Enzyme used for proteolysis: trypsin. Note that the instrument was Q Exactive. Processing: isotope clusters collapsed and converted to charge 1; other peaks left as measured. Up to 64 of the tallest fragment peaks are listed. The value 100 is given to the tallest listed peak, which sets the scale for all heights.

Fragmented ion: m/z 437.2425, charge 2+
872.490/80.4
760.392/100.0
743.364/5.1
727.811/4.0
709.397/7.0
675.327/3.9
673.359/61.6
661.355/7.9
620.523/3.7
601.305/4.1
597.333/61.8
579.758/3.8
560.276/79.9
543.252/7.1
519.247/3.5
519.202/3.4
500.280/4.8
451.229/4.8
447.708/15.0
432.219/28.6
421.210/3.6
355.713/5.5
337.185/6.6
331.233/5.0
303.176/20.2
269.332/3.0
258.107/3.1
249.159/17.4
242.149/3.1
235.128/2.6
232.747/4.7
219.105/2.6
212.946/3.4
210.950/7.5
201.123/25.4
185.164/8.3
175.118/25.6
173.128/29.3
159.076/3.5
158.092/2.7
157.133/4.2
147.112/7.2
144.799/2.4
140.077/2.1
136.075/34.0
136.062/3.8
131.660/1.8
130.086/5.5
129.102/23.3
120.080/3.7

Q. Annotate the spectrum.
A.
  158.092 y1-NH3
  173.128 a2
  175.118 y1
  201.123 b2
  242.149 internal IQ
  258.107 internal QE
  303.176 y2
  337.185 y5^2+
  432.219 y3
  543.252 y4-NH3
  560.276 y4
  673.359 y5
  743.364 y6-NH3
  760.392 y6

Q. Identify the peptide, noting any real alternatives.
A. LSIQEQR
Probability: 99%

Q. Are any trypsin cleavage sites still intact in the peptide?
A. Missed cleavages: none.

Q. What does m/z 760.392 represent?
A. The peak at m/z 760.392 is assigned to y6, which represents the last 6 residues (SIQEQR), charge 1+.

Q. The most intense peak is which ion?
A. Ion y6 is the peak at m/z 760.392: the last 6 residues (SIQEQR), charge 1+.